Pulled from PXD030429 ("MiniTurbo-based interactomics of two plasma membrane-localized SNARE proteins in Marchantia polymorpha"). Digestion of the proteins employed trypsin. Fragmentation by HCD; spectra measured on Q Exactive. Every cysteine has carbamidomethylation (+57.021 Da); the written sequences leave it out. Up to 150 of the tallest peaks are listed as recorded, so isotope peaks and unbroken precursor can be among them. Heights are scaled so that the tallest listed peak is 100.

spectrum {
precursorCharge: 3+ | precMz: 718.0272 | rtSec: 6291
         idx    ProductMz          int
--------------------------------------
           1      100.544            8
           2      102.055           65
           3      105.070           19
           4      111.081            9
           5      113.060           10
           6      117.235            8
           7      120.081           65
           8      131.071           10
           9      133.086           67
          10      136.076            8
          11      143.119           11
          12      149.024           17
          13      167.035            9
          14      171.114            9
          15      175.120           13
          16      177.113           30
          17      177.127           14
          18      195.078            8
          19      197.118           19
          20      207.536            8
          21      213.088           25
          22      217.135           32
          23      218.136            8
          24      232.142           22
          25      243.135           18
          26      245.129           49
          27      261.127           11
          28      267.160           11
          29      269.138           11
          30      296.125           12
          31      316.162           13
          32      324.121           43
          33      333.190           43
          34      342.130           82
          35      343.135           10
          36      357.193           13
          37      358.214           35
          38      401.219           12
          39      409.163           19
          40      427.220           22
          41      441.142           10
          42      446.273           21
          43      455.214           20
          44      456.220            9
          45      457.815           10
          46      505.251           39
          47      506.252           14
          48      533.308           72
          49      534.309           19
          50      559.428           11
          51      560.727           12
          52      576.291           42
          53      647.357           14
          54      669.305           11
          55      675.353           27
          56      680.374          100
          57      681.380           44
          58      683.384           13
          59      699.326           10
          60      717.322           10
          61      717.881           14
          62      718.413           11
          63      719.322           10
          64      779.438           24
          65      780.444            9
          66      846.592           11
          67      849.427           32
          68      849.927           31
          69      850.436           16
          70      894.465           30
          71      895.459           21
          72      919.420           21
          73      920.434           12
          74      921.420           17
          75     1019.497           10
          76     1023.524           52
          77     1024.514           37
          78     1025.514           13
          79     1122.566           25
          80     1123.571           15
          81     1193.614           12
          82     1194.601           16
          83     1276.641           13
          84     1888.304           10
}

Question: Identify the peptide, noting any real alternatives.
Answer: [Gln->pyro-Glu]-QTELPFLM[Oxidation]AVEDVFSITGR, probability 99%

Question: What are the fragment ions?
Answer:
  102.055 Imm-E
  120.081 Imm-F
  143.119 int. AV-CO
  171.114 int. AV
  175.120 y1
  195.078 b2-H2O
  213.088 b2
  217.135 int. PF-CO
  218.136 int. PF-CO+i
  232.142 y2
  243.135 int. EL
  245.129 int. PF
  261.127 int. LM[Oxidation]
  267.160 y5^2
  316.162 y3-NH3
  324.121 b3-H2O
  333.190 y3
  342.130 b3
  343.135 b3+i
  358.214 int. LPF
  427.220 a4
  446.273 y4
  455.214 b4
  456.220 b4+i
  505.251 int. PFLM[Oxidation]
  506.252 int. PFLM[Oxidation]+i
  533.308 y5
  534.309 y5+i
  675.353 int. PFLM[Oxidation]AV
  680.374 y6
  681.380 y6+i
  699.326 b6
  779.438 y7
  780.444 y7+i
  849.427 y15^2
  849.927 y15^2+i
  850.436 y15^2+2i
  894.465 y8
  895.459 b8-CH4SO
  1023.524 y9
  1122.566 y10
  1123.571 y10+i
  1193.614 y11
  1194.601 b11-CH4SO

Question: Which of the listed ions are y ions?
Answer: y1, y2, y3, y4, y5, y6, y7, y8, y9, y10, y11 and y15.

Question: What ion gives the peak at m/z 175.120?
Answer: The ion y1 accounts for m/z 175.120: the last residue (R), charge 1+.

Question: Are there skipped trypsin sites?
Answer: Zero missed sites.